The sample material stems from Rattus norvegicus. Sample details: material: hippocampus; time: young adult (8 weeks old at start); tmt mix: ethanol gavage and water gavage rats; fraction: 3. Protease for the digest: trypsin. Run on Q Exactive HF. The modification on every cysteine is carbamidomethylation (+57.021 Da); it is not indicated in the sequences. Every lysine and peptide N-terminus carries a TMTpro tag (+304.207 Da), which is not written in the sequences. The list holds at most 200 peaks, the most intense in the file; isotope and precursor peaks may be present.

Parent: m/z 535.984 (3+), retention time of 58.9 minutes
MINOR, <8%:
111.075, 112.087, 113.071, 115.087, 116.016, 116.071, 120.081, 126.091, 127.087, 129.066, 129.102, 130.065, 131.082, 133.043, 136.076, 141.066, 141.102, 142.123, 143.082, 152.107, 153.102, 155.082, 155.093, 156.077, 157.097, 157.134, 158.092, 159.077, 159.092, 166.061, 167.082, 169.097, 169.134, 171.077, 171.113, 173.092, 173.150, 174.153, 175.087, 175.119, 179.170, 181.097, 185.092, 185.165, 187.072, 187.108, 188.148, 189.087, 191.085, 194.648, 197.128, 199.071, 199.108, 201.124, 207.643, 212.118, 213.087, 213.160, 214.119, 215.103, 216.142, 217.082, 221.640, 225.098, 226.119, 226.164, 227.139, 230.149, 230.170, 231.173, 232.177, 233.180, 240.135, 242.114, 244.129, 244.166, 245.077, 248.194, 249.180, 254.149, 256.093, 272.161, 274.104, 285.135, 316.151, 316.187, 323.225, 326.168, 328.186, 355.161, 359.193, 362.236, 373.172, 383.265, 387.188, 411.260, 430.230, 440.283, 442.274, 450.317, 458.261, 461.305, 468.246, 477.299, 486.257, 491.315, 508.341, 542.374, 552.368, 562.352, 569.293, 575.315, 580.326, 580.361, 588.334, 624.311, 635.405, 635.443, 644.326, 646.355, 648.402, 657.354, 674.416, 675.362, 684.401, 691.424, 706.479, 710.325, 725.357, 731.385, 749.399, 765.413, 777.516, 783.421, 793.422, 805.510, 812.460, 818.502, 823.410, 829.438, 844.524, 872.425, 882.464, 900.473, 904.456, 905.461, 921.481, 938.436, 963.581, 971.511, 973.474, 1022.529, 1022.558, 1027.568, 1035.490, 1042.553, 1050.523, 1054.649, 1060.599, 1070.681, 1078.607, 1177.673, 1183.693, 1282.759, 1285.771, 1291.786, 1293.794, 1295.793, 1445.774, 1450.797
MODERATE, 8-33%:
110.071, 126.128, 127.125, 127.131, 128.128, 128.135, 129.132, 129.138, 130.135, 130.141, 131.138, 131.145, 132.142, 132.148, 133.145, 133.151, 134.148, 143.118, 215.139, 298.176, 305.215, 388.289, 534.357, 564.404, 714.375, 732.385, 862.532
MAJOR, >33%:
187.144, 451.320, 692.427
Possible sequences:
#1 GPESGPAAALK, probability 0.99
Elemental formula: C59[13C]14H122N14[15N]4O21
Explained intensity: 46%
Cleavages seen: 9 of 10
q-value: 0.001
Measured neutral mass: 1604.930 Da
Marked peaks: {"451.320": "y1", "226.164": "y1²⁺", "564.404": "y2", "635.443": "y3", "706.479": "y4", "777.516": "y5", "362.236": "b1", "588.334": "b3", "675.362": "b4", "732.385": "b5", "829.438": "b6", "900.473": "b7", "971.511": "b8", "1042.553": "b9", "657.354": "b4-H2O", "714.375": "b5-H2O", "882.464": "b7-H2O", "305.215": "cleaved tag", "126.128": "reporter", "127.125": "reporter", "127.131": "reporter", "128.128": "reporter", "128.135": "reporter", "129.132": "reporter", "129.138": "reporter", "130.135": "reporter", "130.141": "reporter", "131.138": "reporter", "131.145": "reporter", "132.142": "reporter", "132.148": "reporter", "133.145": "reporter", "133.151": "reporter", "134.148": "reporter"}